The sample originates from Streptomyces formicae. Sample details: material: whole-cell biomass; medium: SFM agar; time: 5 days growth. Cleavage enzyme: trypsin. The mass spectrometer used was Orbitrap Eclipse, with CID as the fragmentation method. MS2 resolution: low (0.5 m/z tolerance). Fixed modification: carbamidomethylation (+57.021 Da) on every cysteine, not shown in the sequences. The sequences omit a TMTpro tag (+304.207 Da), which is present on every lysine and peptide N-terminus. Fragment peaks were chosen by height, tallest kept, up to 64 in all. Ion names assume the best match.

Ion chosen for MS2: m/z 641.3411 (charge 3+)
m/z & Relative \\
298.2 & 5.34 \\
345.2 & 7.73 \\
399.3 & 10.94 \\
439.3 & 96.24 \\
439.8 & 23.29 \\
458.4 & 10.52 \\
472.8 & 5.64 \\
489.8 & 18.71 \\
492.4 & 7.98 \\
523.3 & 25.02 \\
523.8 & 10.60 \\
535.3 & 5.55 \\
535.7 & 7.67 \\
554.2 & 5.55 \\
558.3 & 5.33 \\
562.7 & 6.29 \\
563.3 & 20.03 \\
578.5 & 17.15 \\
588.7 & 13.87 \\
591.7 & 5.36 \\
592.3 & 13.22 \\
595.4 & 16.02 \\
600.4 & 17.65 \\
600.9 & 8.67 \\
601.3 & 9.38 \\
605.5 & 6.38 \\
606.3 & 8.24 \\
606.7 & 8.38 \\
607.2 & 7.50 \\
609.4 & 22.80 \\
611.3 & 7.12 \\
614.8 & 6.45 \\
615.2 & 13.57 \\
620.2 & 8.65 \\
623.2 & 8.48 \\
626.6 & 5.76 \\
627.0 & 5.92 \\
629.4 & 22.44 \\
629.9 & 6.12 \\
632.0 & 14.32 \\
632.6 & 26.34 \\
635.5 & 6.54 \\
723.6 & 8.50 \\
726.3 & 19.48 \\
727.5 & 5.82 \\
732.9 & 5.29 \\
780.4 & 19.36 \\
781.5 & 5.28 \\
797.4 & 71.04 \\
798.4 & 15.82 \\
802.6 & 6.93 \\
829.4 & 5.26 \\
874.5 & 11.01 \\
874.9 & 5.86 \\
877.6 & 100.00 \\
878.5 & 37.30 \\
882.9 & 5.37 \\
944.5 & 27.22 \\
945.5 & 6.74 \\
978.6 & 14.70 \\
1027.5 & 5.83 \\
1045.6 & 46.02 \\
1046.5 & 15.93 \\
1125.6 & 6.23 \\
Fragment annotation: 345.2 is y(3)+, 439.3 is y(8)++, 458.4 is y(4)+, 489.8 is y(9)++, 535.3 is a(2)+, 563.3 is b(2)+ or y(10)++, 595.4 is y(5)+, 600.4 is b(8)++, 723.6 is y(6)+, 726.3 is b(3)+, 727.5 is b(3)+ M+1, 732.9 is b(10)++, 780.4 is y(7)+ or b(11)-H2O++, 797.4 is b(4)+, 798.4 is b(4)+ M+1, 874.5 is b(13)++, 877.6 is y(8)+, 878.5 is y(8)+ M+1, 944.5 is b(5)+, 945.5 is b(5)+ M+1, 978.6 is y(9)+, 1027.5 is b(6)-H2O+, 1045.6 is b(6)+, 1046.5 is b(6)+ M+1, 1125.6 is y(10)+
Candidates: {"EEYAFTPGQHLAVR": "99%"}
Modifications: only the fixed ones; Monoisotopic mass: 1921.0019 Da; Precursor error: -0.2 ppm; Share of listed intensity explained: 61%; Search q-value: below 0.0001; Protein: Phenylacetate-CoA oxygenase/reductase, PaaK subunit (KY5_4108c, A0A291QC90); Precursor neutral mass: 1921.001 Da